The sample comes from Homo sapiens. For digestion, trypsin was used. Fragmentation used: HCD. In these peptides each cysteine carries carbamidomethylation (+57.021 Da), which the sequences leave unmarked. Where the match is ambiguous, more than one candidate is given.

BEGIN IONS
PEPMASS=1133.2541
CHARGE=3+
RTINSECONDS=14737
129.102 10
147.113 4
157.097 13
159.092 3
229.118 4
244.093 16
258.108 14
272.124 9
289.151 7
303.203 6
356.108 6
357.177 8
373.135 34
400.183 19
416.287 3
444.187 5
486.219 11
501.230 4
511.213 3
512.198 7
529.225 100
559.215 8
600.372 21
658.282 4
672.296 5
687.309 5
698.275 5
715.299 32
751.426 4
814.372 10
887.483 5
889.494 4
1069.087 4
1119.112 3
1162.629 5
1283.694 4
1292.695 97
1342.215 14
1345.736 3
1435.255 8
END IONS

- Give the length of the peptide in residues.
  Number of residues: 30.

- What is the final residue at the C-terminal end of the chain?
  Lysine, K.

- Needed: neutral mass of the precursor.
  3396.740 Da = 3 × (m/z − 1.00728).

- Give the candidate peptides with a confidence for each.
  (carb)-LDQEWVPYSTSASLYIRPTFIGTEPSLGVK
Certainty: 99%
Alternative assignments: -

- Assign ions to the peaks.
  529.225 is b4+; 1292.695 is y24++; 373.135 is internal DQE; 715.299 is b5+; 600.372 is y6+; 400.183 is b3+; 244.093 is internal DQ; 258.108 is internal QE; 1342.215 is y25++; 157.097 is b1+; 814.372 is b6+; 129.102 is a1+; 272.124 is b2+; 559.215 is internal DQEW; 1435.255 is y26++; 512.198 is b4-NH3+; 303.203 is y3+; 687.309 is a5+; 1162.629 is y22++; 444.187 is internal QEW; 887.483 is y9+; 698.275 is b5-NH3+; 501.230 is a4+; 751.426 is y14++; 147.113 is y1+; 889.494 is y16++; 159.092 is immonium W; 1119.112 is y21++; 416.287 is y4+; 1345.736 is y13+; 511.213 is b4-H2O+